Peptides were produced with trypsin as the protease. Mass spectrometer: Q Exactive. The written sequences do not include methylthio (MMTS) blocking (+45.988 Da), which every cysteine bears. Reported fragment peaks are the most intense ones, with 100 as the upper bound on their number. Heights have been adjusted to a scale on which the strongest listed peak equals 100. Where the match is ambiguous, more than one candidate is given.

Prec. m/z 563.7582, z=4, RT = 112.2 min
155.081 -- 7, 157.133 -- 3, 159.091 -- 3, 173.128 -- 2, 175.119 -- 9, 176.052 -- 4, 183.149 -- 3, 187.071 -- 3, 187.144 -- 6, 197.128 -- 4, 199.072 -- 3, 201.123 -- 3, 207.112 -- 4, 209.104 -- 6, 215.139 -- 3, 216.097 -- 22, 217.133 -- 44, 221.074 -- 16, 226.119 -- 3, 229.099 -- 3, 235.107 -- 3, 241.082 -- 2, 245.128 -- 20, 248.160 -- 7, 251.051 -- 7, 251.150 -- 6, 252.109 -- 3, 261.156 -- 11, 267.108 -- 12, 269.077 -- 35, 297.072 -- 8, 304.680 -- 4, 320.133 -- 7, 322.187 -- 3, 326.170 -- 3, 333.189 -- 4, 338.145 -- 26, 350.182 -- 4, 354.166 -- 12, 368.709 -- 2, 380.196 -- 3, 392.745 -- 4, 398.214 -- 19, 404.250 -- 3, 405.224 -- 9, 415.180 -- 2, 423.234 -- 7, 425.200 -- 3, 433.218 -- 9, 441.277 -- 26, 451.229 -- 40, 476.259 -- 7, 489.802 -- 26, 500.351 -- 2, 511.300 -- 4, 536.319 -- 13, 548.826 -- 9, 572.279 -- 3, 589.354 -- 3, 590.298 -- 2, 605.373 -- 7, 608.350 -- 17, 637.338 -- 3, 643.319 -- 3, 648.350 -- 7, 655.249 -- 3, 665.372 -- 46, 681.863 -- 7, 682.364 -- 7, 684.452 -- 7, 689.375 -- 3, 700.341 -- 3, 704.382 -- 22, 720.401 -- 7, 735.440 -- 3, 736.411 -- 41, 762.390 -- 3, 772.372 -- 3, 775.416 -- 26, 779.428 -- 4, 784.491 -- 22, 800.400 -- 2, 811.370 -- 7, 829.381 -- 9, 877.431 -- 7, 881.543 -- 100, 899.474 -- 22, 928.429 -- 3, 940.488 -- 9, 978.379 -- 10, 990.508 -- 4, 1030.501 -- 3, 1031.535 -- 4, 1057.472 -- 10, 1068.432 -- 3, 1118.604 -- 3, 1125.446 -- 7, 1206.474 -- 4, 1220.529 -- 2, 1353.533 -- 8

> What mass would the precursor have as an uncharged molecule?
Computed: 2251.004 Da. Method: (m/z − 1.00728) × 4.

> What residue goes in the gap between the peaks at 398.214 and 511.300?
The residue mass of leucine or isoleucine (L/I) is 113.084, which matches the gap of 113.086.

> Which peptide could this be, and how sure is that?
  FCEGTYHLAGPMYAGPLHNK (0.99)

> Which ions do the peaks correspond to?
int AGP (226.119), y2 (261.156), a2 (269.077), b2 (297.072), y5^2 (304.680), int HLA (322.187), y6^2 (333.189), y7^2 (368.709), y3 (398.214), int GPLH (405.224), y4 (511.300), y5 (608.350), y6-NH3 (648.350), y6 (665.372), y7 (736.411), y8 (899.474), y9 (1030.501), b9 (1068.432), b10 (1125.446), b12 (1353.533)

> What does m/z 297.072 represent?
The ion observed at m/z 297.072 is b2. It represents the first 2 residues (FC), charge 1+.

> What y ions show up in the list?
y2, y3, y4, y5, y6, y7, y8 and y9.